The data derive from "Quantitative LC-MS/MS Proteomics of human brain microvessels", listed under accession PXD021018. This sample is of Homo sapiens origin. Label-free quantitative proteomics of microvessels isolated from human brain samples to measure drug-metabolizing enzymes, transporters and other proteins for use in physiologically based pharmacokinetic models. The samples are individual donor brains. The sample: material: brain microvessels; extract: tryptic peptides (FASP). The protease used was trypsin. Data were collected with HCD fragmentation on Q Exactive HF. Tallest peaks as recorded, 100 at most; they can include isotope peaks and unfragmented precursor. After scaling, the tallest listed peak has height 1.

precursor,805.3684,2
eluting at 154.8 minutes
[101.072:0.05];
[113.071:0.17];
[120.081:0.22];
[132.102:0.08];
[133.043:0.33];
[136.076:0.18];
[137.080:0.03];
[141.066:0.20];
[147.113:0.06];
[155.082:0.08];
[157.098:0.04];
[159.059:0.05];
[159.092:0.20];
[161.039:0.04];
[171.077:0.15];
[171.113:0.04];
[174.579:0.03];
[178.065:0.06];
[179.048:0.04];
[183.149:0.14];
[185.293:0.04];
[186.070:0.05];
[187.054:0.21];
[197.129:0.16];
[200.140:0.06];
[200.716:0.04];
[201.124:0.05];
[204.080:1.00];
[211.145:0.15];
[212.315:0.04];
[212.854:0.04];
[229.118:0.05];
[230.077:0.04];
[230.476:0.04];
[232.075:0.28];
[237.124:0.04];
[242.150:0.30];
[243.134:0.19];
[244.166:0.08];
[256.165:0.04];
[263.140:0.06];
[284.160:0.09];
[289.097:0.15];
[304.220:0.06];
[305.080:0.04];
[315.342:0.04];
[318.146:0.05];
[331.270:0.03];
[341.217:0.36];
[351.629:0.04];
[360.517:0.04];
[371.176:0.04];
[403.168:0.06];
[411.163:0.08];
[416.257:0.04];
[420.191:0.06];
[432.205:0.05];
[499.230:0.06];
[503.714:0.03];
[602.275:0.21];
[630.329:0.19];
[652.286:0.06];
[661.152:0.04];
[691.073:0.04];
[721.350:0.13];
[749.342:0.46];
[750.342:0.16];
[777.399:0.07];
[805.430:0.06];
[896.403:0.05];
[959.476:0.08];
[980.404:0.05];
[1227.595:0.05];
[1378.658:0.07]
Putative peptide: C(cam)APGYFHFPLC(cam)QL
P(correct): 0.70
Next best: none of these 0.30
Neutral mass: 1608.722 Da
Explained peaks: 101.072 is imm. Q; 120.081 is imm. F; 132.102 is y1; 133.043 is a1; 136.076 is imm. Y; 137.080 is imm. Y 13C; 204.080 is a2; 232.075 is b2; 242.150 is y2-H2O; 243.134 is y2-NH3; 318.146 is internal PGY; 371.176 is internal PLC(cam); 403.168 is y3-NH3; 420.191 is y3; 432.205 is internal FHF; 499.230 is internal PLC(cam)Q; 602.275 is internal PGYFH; 630.329 is y5; 749.342 is internal PGYFHF; 750.342 is internal PGYFHF 13C; 777.399 is y6; 980.404 is b8; 1378.658 is y11